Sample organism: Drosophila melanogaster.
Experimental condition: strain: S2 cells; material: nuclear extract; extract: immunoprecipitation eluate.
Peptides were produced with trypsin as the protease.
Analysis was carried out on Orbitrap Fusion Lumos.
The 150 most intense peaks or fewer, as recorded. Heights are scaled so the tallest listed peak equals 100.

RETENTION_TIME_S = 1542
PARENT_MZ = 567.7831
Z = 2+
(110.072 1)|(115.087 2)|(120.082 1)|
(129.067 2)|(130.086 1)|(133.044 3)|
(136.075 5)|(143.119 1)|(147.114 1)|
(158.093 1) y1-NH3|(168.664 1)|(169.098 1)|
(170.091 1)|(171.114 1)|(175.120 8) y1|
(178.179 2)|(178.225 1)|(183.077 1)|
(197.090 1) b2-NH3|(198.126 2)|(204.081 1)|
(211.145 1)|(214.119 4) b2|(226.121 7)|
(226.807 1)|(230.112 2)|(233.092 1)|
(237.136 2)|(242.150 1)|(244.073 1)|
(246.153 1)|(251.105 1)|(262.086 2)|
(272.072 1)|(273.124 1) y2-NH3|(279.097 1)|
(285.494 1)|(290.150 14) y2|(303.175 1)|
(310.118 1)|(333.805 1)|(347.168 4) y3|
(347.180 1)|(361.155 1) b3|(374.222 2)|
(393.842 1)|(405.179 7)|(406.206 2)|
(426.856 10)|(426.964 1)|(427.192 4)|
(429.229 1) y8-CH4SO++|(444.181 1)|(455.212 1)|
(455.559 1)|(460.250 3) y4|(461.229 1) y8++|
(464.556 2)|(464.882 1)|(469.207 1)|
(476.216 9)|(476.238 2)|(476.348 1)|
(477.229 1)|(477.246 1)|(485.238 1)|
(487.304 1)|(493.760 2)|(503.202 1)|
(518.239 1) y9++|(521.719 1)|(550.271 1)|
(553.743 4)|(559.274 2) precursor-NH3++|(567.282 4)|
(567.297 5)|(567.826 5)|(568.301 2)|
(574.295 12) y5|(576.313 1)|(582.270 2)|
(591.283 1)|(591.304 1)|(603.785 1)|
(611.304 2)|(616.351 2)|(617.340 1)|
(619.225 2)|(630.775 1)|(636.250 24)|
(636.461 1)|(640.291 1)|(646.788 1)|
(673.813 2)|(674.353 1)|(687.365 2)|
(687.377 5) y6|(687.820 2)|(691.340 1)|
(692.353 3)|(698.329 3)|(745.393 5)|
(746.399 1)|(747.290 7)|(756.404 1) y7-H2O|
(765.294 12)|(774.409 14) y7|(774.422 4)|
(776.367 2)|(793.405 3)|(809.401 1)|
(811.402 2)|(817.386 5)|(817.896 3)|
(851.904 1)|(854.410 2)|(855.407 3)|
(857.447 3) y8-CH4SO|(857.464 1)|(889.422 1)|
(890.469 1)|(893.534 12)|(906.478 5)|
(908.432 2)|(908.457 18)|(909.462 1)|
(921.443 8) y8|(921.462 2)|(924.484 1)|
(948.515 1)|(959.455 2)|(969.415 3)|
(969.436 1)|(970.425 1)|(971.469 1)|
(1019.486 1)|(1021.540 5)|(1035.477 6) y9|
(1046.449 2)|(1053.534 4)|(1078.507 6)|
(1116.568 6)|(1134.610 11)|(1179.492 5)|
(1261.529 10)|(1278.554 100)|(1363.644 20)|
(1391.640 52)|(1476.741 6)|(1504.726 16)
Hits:
#1 VNM[Oxidation]SLNLGDR (99%)
Modified residues: oxidation on M3 | Calculated monoisotopic mass: 1133.5499 Da | Explained intensity: 15% | Cleavages seen: 9 of 9 | Measured neutral mass: 1133.552 Da | Residues the ladder does not order: none